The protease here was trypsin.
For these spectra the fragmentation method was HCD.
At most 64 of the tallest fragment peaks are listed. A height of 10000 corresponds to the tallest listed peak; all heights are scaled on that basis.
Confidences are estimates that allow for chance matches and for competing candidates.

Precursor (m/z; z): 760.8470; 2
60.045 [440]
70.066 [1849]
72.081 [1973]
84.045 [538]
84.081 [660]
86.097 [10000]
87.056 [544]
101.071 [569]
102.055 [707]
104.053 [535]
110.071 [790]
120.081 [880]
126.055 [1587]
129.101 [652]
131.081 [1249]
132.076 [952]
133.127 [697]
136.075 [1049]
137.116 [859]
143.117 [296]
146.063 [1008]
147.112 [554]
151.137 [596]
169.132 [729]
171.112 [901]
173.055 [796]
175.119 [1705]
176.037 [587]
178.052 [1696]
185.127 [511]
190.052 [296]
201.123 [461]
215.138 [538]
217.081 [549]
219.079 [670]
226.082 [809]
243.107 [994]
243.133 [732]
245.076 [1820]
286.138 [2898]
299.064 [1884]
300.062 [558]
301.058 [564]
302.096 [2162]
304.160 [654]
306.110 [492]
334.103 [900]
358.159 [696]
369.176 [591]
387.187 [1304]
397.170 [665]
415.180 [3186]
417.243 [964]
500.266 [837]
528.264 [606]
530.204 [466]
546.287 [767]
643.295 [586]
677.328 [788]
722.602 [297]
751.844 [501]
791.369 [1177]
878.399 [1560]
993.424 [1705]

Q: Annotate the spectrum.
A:
immonium S: 60.045
immonium E-H2O: 84.045
immonium L/I: 86.097
immonium N: 87.056
immonium E: 102.055
immonium M: 104.053
a2: 143.117
b2: 171.112
GD internal: 173.055
y1: 175.119
EL-CO internal: 215.138
DE-CO internal: 217.081
EL internal: 243.133
DE internal: 245.076
b3: 286.138
GDE internal: 302.096
y2: 304.160
DEL internal: 358.159
y6-H2O²⁺: 387.187
b4-H2O: 397.170
b4: 415.180
y3: 417.243
a5: 500.266
b5: 528.264
y4: 546.287
b6: 643.295
y5: 677.328
precursor-H2O²⁺: 751.844
y6: 791.369
y7: 878.399
y8: 993.424

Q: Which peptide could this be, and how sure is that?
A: IGDELDSNMELQ[Deamidated]R
Assignment confidence: high, 99%

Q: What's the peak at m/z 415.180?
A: m/z 415.180, ion b4, the first 4 residues (IGDE), charge 1+.

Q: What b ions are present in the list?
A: b2, b3, b4, b5 and b6.

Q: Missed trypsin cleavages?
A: No missed cleavages.